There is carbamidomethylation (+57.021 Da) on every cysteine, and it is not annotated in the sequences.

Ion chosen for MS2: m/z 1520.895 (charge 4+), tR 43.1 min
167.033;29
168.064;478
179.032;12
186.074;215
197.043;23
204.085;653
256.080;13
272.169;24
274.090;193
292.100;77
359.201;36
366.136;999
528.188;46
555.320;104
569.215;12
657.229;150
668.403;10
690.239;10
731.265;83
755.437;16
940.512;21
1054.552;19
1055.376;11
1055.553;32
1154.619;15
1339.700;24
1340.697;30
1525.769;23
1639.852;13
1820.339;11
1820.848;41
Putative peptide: none found

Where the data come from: The protease used was trypsin. Fragment ions were generated by HCD.